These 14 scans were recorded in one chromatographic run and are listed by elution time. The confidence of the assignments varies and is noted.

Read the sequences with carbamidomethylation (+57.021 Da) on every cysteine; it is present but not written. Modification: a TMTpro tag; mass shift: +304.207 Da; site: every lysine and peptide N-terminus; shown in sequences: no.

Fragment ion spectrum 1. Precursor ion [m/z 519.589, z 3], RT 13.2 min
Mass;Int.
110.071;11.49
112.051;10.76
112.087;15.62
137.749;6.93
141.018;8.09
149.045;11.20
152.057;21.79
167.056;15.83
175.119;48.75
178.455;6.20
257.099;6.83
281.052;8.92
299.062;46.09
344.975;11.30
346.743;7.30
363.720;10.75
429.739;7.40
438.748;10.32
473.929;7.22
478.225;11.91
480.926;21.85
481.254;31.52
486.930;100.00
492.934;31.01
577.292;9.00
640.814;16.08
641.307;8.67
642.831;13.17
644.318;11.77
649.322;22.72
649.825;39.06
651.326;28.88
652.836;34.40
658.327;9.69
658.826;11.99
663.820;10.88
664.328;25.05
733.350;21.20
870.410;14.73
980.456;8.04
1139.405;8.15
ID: RQHS[Phospho]SVSSER
Confidence: 0.95
Marked peaks:
p-H3PO4^3: 486.930
y(1): 175.119
y(6): 664.328
y(7)-H3PO4: 733.350
Imm-R-NH3: 112.087
y(8)-H3PO4: 870.410
b(9)-H3PO4^2: 642.831
y(4): 478.225
Imm-H: 110.071
b(3)^2: 363.720
y(5): 577.292
b(5): 980.456

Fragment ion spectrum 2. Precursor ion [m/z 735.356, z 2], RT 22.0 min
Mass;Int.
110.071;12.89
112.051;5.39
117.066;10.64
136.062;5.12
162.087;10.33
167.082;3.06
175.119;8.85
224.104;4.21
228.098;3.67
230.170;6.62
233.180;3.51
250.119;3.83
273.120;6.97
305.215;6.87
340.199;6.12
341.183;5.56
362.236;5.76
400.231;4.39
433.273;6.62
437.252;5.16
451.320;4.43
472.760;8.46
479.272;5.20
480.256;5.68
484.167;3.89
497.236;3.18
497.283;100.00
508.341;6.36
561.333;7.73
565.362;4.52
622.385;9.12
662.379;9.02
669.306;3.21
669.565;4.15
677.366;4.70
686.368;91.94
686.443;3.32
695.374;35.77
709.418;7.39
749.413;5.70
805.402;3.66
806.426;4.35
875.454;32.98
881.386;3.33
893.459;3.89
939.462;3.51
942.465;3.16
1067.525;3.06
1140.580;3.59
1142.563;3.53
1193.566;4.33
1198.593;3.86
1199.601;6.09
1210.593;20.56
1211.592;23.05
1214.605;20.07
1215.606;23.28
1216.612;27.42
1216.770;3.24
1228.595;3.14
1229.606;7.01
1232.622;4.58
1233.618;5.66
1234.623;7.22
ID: GAGATSGS[Phospho]PPAGR
Confidence: 0.99
Marked peaks:
y(5): 497.283
p-H3PO4^2: 686.368
b(8)-H3PO4: 875.454
b(5): 662.379
y(1): 175.119
b(4): 561.333
intact tag: 305.215
b(2): 433.273
b(1): 362.236
b(6): 749.413
y(5)-NH3: 480.256
y(4): 400.231
b(7): 806.426
y(11)-H3PO4: 939.462

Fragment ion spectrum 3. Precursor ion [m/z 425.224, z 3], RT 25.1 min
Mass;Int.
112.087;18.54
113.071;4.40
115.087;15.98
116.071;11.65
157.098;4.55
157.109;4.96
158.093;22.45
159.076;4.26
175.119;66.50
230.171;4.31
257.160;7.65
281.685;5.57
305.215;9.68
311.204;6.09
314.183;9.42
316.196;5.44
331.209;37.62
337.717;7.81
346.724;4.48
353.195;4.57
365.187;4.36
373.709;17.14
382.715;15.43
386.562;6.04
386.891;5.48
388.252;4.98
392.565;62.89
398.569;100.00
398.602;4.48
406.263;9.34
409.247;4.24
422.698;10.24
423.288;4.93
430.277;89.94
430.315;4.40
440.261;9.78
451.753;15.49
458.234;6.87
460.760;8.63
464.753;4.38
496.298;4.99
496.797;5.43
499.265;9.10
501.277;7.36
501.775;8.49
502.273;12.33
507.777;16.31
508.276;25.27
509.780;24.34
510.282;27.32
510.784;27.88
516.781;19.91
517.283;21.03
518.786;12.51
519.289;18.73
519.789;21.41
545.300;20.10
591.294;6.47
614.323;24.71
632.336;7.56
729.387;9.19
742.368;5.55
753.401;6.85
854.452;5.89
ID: TRS[Phospho]DVGVR
Confidence: 0.98
Marked peaks:
y(4): 430.277
y(1): 175.119
p-H3PO4^3: 392.565
y(3): 331.209
y(6)-H3PO4: 614.323
y(1)-NH3: 158.093
y(5): 545.300
Imm-R-NH3: 112.087
b(4)-H3PO4^2: 373.709
b(6)-H3PO4^2: 451.753
b(4)^2: 422.698
intact tag: 305.215
y(3)-NH3: 314.183
b(1): 406.263
y(2)-NH3: 257.160
b(2)^2: 281.685
b(3)-H3PO4^2: 316.196
y(1)-H2O: 157.109
internal VG: 157.098
b(3)^2: 365.187

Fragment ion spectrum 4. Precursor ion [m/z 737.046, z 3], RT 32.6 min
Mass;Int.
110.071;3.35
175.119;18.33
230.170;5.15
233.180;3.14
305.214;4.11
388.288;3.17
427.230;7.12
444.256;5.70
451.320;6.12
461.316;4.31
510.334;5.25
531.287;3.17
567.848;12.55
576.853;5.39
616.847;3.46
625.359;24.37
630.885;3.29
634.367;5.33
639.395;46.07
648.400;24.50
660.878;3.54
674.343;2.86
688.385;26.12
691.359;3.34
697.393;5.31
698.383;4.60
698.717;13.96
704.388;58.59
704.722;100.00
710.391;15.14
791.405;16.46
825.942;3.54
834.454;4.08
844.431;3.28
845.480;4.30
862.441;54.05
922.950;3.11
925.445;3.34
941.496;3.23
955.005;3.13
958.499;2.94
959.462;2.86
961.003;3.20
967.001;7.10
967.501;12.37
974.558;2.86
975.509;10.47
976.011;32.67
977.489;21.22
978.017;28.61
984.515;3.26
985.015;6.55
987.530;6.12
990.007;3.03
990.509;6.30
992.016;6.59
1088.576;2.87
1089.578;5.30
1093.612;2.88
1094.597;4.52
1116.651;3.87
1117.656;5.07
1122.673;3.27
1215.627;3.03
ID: RKGS[Phospho]DDAPYSPTAR
Confidence: 0.99
Marked peaks:
p-H3PO4^3 M+1: 704.722
p-H3PO4^3: 704.388
y(8): 862.441
b(6)-H3PO4^2: 625.359
y(1): 175.119
y(7): 791.405
b(5)-H3PO4^2: 567.848
y(4)-NH3: 427.230
y(4): 444.256
b(4)-H3PO4^2: 510.334
b(1): 461.316
intact tag: 305.214
b(10)-H3PO4^2: 834.454
b(7)-H3PO4^2: 660.878
y(8)-H2O: 844.431
y(5): 531.287
b(5)-NH3: 1215.627
b(6)^2: 674.343
y(9)-H2O: 959.462

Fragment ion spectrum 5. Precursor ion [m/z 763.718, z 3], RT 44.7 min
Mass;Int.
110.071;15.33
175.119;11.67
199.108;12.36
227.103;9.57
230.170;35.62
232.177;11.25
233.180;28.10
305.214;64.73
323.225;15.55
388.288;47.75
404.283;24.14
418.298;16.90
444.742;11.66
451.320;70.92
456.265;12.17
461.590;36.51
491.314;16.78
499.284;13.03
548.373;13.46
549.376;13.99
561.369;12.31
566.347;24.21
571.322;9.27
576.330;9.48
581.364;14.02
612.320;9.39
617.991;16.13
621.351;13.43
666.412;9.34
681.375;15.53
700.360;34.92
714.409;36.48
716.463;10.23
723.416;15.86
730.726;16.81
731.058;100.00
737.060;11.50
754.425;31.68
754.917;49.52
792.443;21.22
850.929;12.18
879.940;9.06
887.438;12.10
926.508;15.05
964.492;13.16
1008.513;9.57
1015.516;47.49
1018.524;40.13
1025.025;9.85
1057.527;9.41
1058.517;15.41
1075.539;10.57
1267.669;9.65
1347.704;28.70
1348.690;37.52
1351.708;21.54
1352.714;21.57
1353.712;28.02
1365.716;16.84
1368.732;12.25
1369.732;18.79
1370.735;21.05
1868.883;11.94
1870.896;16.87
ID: LYNS[Phospho]EESRPYTNK
Confidence: 0.45
Other possibilities: LYNSEES[Phospho]RPYTNK, 0.40
Marked peaks for the leading candidate:
p-H3PO4^3: 731.058
y(1): 451.320
intact tag: 305.214
b(1): 418.298
y(5): 926.508
b(2): 581.364
y(12)-H3PO4^2: 887.438
y(7)-H2O^2: 576.330
y(3): 666.412

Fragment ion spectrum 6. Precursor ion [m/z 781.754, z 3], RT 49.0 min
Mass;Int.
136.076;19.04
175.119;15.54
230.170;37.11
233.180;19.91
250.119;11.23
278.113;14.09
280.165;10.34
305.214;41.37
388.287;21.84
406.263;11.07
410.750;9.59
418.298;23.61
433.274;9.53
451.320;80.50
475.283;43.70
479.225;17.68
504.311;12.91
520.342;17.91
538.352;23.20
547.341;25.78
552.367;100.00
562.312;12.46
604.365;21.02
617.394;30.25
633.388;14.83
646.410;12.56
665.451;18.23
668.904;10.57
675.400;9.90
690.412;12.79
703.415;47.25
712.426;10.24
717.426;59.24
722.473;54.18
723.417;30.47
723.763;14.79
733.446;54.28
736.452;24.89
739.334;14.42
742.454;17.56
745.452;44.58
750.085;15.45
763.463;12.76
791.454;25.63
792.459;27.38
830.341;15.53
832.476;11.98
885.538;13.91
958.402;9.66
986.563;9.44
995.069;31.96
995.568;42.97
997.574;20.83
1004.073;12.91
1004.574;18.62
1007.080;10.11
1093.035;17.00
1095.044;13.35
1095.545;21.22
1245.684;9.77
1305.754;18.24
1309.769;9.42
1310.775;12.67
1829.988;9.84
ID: GSALGTPAAAEPVT[Phospho]PTSK
Confidence: 0.65
Other possibilities: GSALGT[Phospho]PAAAEPVTPTSK, 0.20
Marked peaks for the leading candidate:
y(1): 451.320
intact tag: 305.214
b(6): 791.454
y(4): 736.452
y(2): 538.352
y(2)-H2O: 520.342
b(4): 633.388
b(5): 690.412
a(6): 763.463

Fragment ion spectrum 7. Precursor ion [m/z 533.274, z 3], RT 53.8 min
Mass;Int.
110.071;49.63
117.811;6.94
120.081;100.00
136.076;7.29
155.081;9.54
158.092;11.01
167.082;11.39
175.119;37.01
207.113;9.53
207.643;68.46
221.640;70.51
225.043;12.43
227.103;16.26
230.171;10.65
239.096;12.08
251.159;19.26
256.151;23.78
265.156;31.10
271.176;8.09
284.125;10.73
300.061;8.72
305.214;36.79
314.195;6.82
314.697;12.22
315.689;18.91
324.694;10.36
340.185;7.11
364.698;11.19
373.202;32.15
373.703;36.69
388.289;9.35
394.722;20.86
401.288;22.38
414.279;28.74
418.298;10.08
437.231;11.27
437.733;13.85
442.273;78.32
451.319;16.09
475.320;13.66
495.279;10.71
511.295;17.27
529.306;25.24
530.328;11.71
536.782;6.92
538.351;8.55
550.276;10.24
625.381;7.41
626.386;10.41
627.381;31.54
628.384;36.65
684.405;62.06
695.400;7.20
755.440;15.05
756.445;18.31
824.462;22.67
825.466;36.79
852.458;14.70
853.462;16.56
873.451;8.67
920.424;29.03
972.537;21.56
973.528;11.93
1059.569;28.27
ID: HSFS[Phospho]AGPELLR
Confidence: 0.99
Marked peaks:
Imm-F: 120.081
b(1): 442.273
b(1)^2: 221.640
y(6): 684.405
Imm-H: 110.071
y(1): 175.119
intact tag: 305.214
b(4)-H3PO4^2: 373.202
y(5): 627.381
b(2)^2: 265.156
a(1): 414.279
b(2): 529.306
b(2)-H2O^2: 256.151
y(8)-H3PO4: 824.462
y(3): 401.288
b(2)-H2O: 511.295
internal PE: 227.103
y(7): 755.440
y(4): 530.328
b(6)-H3PO4^2: 437.231
y(1)-NH3: 158.092
internal GPE: 284.125
b(8)-H3PO4^2: 550.276
internal GP: 155.081
b(6)-H3PO4: 873.451
y(2)-NH3: 271.176
internal PEL: 340.185
y(5)^2: 314.195

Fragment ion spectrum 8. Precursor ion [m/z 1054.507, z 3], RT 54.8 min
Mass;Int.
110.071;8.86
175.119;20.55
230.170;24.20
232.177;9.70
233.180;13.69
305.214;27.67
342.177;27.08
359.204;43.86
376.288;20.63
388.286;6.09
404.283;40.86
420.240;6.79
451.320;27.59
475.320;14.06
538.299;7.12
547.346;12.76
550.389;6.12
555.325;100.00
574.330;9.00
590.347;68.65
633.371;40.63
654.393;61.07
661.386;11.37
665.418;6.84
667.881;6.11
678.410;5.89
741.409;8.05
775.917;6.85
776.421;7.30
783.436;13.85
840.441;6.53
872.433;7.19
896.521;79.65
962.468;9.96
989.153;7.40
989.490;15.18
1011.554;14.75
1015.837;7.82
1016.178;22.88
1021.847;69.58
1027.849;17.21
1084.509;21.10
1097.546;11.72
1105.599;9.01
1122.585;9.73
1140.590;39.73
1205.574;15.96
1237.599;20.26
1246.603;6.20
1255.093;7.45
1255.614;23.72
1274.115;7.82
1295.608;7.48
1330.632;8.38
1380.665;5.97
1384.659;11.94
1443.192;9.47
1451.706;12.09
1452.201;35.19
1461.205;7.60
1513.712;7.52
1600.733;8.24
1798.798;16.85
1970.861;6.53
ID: VADAKGDS[Phospho]ESEEDEDLEVPVPSR
Confidence: 0.85
Other possibilities: VADAKGDSES[Phospho]EEDEDLEVPVPSR, 0.10
Marked peaks for the leading candidate:
y(5): 555.325
y(8): 896.521
p-H3PO4^3: 1021.847
b(3): 590.347
y(6): 654.393
y(3): 359.204
b(1): 404.283
b(7)^2: 633.371
y(10): 1140.590
intact tag: 305.214
y(3)-NH3: 342.177
y(11): 1255.614
b(15)-H3PO4^2: 1084.509
a(1): 376.288
y(1): 175.119
y(11)-H2O: 1237.599
y(16)-H3PO4: 1798.798
b(17)-H3PO4^2: 1205.574
y(9): 1011.554
b(2): 475.320
y(7): 783.436
b(5)^2: 547.346
y(12): 1384.659
b(4): 661.386
b(13)-H3PO4^2: 962.468
y(10)-H2O: 1122.585
y(22)-H3PO4^2: 1330.632
y(14): 1600.733
y(13): 1513.712
b(10)-H3PO4^2 M+1: 776.421
y(5)-NH3: 538.299
b(10)-H3PO4^2: 775.917
b(11)-H3PO4^2: 840.441
y(18)-H3PO4: 1970.861
b(8)-H3PO4^2: 667.881

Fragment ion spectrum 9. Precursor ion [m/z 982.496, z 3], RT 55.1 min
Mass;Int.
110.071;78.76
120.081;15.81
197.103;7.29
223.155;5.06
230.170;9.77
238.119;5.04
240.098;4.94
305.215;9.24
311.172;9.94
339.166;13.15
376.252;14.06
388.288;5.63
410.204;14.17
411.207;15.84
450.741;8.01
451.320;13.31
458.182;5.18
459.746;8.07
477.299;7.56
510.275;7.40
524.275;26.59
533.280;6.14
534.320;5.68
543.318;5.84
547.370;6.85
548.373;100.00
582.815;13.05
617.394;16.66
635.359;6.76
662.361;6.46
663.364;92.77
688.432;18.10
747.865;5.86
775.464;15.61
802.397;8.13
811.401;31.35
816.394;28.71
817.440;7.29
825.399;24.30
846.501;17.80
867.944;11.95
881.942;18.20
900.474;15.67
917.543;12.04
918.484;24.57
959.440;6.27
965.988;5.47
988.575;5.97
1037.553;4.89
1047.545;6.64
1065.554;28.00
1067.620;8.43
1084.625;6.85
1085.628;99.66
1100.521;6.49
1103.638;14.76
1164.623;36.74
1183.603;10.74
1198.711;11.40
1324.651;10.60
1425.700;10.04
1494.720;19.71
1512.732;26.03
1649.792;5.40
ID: ATGEPGTFVCTSHLPAAASAS[Phospho]PK
Confidence: 0.99
Marked peaks:
y(2): 548.373
y(9)-H3PO4: 1085.628
b(4): 663.364
Imm-H: 110.071
b(9): 1164.623
b(13)-H2O^2: 816.394
b(8): 1065.554
b(12): 1512.732
b(7): 918.484
b(13)^2: 825.399
b(12)-H2O: 1494.720
b(14)^2: 881.942
y(4)-H3PO4: 688.432
y(6)-H3PO4: 846.501
y(3)-H3PO4: 617.394
Imm-F: 120.081
b(7)-H2O: 900.474
y(5)-H3PO4: 775.464
b(1): 376.252
y(1): 451.320
y(7)-H3PO4: 917.543
y(10)-H3PO4: 1198.711
y(9): 1183.603
b(10): 1324.651
b(11): 1425.700
internal PAAA: 311.172
intact tag: 305.215
b(2): 477.299
b(6): 817.440
b(8)-H2O: 1047.545
y(8)-H3PO4: 988.575
y(9)-H3PO4^2: 543.318
b(3): 534.320
b(16)^2: 965.988
b(13): 1649.792
a(8): 1037.553

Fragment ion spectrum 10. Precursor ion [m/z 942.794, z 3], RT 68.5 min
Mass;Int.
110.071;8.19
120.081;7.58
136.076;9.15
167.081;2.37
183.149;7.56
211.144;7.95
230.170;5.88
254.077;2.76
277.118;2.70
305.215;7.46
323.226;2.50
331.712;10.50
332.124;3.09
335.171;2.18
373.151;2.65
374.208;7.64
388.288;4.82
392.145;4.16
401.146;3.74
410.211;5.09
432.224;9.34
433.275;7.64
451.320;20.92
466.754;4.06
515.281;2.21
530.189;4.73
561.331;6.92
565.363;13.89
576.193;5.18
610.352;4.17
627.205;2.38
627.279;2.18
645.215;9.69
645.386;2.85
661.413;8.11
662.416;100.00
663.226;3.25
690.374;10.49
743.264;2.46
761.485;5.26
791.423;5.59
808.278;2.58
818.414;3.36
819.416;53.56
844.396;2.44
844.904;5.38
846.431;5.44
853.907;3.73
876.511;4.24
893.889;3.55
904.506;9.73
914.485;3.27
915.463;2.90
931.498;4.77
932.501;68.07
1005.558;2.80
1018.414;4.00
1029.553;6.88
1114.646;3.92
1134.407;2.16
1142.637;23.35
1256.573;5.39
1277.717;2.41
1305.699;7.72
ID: QQEELPIYSS[Phospho]DFEDVPNK
Confidence: 0.60
Other possibilities: QQEELPIYS[Phospho]SDFEDVPNK, 0.40
Marked peaks for the leading candidate:
y(3): 662.416
b(5): 932.501
b(4): 819.416
b(7): 1142.637
y(1): 451.320
y(2): 565.363
y(3)^2: 331.712
b(3): 690.374
a(5): 904.506
Imm-Y: 136.076
internal LP: 211.144
b(8): 1305.699
internal PIY: 374.208
b(1): 433.275
Imm-F: 120.081
internal LP-CO: 183.149
intact tag: 305.215
b(2): 561.331
b(6): 1029.553
a(4): 791.423
y(4): 761.485
y(5): 876.511
internal DFE: 392.145
a(7): 1114.646
b(5)-H2O: 914.485
y(3)-NH3: 645.386
y(6): 1005.558
internal FE: 277.118
internal PIYSS[Phospho]D: 743.264

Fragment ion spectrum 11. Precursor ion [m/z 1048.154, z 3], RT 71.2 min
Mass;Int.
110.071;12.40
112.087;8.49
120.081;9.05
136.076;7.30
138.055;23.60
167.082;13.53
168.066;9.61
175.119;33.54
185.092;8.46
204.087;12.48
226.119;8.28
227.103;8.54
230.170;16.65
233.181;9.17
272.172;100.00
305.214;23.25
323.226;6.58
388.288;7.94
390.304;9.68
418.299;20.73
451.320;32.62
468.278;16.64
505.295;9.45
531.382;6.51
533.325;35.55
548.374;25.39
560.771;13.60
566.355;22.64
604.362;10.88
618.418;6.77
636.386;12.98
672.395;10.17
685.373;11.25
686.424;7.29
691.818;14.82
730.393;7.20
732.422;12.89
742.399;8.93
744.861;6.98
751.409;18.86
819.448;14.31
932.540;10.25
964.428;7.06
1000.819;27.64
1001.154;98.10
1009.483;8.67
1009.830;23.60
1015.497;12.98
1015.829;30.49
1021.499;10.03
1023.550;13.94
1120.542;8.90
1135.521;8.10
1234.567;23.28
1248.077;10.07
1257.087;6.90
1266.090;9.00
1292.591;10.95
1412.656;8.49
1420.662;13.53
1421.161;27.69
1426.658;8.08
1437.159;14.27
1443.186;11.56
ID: LDAQSLNLSQEDFDRYMSGQTS[Phospho]PR
Confidence: 0.70
Other possibilities: LDAQSLNLSQEDFDRYMS[Phospho]GQTSPR, 0.10
Marked peaks for the leading candidate:
y(2): 272.172
b(2): 533.325
y(1): 175.119
p-H3PO4^3 M+1: 1015.829
intact tag: 305.214
b(1): 418.299
b(5): 819.448
p-H3PO4^3: 1015.497
b(4): 732.422
b(3): 604.362
b(6): 932.540
a(1): 390.304
Imm-F: 120.081
Imm-R-NH3: 112.087
y(12)-H3PO4: 1426.658
Imm-Y: 136.076

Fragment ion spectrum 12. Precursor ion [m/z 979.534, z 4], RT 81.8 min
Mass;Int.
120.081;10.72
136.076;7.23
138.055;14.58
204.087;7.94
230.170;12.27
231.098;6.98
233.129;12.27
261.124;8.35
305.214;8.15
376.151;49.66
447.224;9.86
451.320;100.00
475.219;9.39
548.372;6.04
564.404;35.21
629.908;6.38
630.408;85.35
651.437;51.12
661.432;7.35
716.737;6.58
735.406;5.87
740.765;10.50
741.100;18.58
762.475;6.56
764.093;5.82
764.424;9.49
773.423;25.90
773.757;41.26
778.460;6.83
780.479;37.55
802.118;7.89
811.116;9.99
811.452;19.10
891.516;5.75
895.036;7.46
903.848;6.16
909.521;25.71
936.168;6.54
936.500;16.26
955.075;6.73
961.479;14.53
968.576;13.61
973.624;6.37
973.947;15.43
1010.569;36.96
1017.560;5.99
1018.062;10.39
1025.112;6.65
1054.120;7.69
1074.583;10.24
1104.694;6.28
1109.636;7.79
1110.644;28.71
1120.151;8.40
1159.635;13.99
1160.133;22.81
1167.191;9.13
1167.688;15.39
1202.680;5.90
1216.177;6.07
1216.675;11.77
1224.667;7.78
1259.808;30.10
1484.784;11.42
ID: SRLPKS[Phospho]PPYTAFLGNLPYDVTEESIK
Confidence: 0.98
Marked peaks:
y(1): 451.320
b(6)-H3PO4^2: 630.408
y(3): 651.437
internal PYD: 376.151
b(15)^3 M+1: 773.757
y(4): 780.479
y(6): 1010.569
y(2): 564.404
b(6)-H3PO4: 1259.808
b(15)-H3PO4^2: 1110.644
b(15)^3: 773.423
y(5): 909.521
b(15)^2 M+1: 1160.133
b(16)^3 M+1: 811.452
b(19)^3 M+1: 936.500
b(16)-H3PO4^2 M+1: 1167.688
b(15)^2: 1159.635
b(12)-H3PO4^2: 968.576
internal PY-CO: 233.129
b(16)^2 M+1: 1216.675
y(10): 1484.784
Imm-F: 120.081
b(12)^2 M+1: 1018.062
b(16)^3: 811.116
internal PYDV: 475.219
b(16)-H3PO4^2: 1167.191
internal PY: 261.124
intact tag: 305.214
y(7): 1109.636
y(8): 1224.667
b(11)-H3PO4^2: 895.036
b(3): 661.432
Imm-Y: 136.076
internal TE: 231.098
b(13)-H3PO4^2: 1025.112
y(4)-H2O: 762.475
b(19)^3: 936.168
b(16)^2: 1216.177
b(12)^2: 1017.560
b(14)^3: 735.406
y(5)-H2O: 891.516

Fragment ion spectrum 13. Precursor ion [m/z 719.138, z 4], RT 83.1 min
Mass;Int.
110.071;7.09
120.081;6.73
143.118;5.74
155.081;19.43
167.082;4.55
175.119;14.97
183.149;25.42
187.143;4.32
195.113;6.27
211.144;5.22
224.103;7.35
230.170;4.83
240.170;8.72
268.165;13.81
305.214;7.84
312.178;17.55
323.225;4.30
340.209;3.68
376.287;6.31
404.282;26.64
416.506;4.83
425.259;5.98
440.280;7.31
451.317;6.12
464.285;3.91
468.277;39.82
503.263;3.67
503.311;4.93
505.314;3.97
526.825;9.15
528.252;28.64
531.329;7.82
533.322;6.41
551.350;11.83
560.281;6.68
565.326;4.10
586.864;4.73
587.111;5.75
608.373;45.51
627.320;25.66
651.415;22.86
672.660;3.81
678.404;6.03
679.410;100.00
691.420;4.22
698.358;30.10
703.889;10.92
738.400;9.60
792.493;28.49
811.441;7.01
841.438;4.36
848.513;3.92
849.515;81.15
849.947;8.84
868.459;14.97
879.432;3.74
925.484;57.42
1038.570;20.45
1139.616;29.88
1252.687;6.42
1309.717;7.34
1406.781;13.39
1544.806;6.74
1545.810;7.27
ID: VFGALGPIGPSS[Phospho]PGLTLGGLAVSEHR
Confidence: 0.95
Marked peaks:
b(4): 679.410
b(6): 849.515
y(9): 925.484
b(3): 608.373
y(6): 698.358
y(11): 1139.616
y(4): 528.252
b(5): 792.493
b(1): 404.282
y(5): 627.320
internal PI-CO: 183.149
a(4): 651.415
y(10): 1038.570
internal GP: 155.081
y(2): 312.178
y(1): 175.119
y(8): 868.459
internal LGP: 268.165
y(14): 1406.781
b(2): 551.350
y(14)^2: 703.889
y(15)-H3PO4^2: 738.400
intact tag: 305.214
y(13): 1309.717
Imm-H: 110.071
y(7): 811.441
Imm-F: 120.081
a(1): 376.287
internal PI: 211.144
y(17)^2: 879.432

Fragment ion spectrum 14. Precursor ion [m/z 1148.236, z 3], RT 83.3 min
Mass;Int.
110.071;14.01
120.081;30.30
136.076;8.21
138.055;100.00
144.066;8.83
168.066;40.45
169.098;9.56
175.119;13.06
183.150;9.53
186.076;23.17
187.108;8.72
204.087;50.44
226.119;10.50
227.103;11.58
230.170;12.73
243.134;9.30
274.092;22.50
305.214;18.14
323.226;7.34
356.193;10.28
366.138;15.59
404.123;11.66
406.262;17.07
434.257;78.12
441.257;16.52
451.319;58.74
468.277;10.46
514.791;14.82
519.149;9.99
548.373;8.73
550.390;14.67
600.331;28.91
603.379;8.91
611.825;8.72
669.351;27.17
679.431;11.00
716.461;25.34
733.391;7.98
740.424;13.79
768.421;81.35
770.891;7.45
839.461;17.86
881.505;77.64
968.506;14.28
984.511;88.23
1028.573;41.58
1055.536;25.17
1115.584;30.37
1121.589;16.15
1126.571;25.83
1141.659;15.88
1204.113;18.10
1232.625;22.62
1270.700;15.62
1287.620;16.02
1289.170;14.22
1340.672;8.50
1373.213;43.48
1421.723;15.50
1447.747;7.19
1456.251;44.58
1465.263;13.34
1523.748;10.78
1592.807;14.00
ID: EPS[Phospho]PALGPNLDGSGLLPRPIFYCSFPTR
Confidence: 0.90
Marked peaks:
y(17)^2: 984.511
b(5)-H3PO4: 768.421
b(1): 434.257
b(6)-H3PO4: 881.505
y(27)-H3PO4^2: 1456.251
y(25)^2: 1373.213
p-H3PO4^3: 1115.584
Imm-F: 120.081
b(3)-H3PO4: 600.331
y(22)^2: 1232.625
intact tag: 305.214
y(21)^2: 1204.113
a(1): 406.262
y(10): 1287.620
y(23)^2: 1289.170
y(1): 175.119
y(12)-NH3: 1523.748
y(3)-NH3: 356.193
internal PA: 169.098
Imm-Y: 136.076
y(12)^2: 770.891
Another precursor seems to contribute: YSNVIFLEVDVDDCQDVASECEVK (3+, m/z 1147.89): y(1) 451.319, y(2) 550.390, b(3) 669.351, y(3) 679.431, y(4) 839.461, y(5) 968.506, b(6) 1028.573, y(6) 1055.536, y(7) 1126.571, b(7) 1141.659, b(8) 1270.700, y(9) 1340.672

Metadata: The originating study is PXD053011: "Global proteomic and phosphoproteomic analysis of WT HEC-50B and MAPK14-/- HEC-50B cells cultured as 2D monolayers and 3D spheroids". The sample under study is from Homo sapiens. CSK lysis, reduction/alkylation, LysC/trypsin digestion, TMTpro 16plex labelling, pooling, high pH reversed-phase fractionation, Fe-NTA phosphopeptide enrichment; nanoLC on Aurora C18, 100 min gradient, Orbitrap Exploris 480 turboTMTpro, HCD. The proteins had been digested by trypsin. Instrument: Orbitrap Exploris 480 (fragmentation by HCD).